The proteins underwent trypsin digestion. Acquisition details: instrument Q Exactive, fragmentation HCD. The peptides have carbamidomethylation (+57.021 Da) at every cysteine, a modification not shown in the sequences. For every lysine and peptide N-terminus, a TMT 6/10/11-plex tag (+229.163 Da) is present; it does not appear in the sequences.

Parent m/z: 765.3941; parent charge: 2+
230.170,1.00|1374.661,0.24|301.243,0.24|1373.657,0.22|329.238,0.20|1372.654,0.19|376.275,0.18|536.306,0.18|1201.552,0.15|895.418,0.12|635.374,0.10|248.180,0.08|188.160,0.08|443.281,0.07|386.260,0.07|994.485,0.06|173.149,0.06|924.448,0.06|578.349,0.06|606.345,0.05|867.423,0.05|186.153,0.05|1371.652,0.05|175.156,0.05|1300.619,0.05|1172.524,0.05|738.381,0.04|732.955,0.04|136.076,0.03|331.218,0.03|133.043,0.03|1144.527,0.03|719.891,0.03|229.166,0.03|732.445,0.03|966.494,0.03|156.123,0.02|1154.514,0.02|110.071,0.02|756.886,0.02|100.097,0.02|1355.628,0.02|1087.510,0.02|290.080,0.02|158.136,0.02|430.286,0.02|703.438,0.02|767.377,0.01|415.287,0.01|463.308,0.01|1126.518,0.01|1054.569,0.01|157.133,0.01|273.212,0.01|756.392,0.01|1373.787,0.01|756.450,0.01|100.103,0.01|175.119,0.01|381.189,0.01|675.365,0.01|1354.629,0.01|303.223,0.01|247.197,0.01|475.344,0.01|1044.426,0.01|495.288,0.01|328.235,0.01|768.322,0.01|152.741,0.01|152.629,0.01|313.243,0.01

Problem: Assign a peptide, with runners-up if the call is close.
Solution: VGGYCEVCK (confidence 99%)

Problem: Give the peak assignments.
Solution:
376.275	y(1)+
536.306	y(2)+
635.374	y(3)+
924.448	y(5)+
1087.510	y(6)+
1144.527	y(7)+
1201.552	y(8)+
329.238	b(1)+
386.260	b(2)+
443.281	b(3)+
606.345	b(4)+
895.418	b(6)+
994.485	b(7)+
1154.514	b(8)+
1126.518	y(7)-H2O+
301.243	a(1)+
415.287	a(3)+
578.349	a(4)+
867.423	a(6)+
966.494	a(7)+
756.392	parent-H2O++
756.886	parent-NH3++
133.043	C(cam) immonium
136.076	Y immonium
230.170	intact tag